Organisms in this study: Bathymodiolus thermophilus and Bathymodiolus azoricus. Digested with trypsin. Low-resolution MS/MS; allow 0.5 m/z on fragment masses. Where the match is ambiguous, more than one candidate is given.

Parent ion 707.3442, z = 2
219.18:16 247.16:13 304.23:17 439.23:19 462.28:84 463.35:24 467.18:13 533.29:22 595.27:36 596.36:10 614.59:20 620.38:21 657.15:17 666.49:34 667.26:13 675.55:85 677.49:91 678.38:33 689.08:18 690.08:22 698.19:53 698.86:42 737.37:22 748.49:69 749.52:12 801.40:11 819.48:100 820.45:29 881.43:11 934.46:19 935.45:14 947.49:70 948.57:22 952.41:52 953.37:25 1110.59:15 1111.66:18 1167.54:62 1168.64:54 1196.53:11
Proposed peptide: M[Oxidation]VGYQAAGSAPFAK
P(correct): 99%
Mods: oxidation on M1; Elemental formula: C63H96N16O19S; Precursor error: -1.4 ppm; Backbone bonds with an ion: 10 of 13; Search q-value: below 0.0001; Measured neutral mass: 1412.674 Da
Fragment annotation: y4 at 462.28; y5 at 533.29; y6 at 620.38; y7 at 677.49; y8 at 748.49; y9 at 819.48; y10 at 947.49; y11 at 1110.59; y12 at 1167.54; b2 at 247.16; b3 at 304.23; b4 at 467.18; b5 at 595.27; b6 at 666.49; b7 at 737.37; b9 at 881.43; b10 at 952.41; b12 at 1196.53; y9-H2O at 801.40; b10-H2O at 934.46; a2 at 219.18; a4 at 439.23; prec-H2O^2 at 698.19; y4 13C at 463.35; b5 13C at 596.36; y7 13C at 678.38; y8 13C at 749.52; y9 13C at 820.45; y10 13C at 948.57; b10 13C at 953.37; y12 13C at 1168.64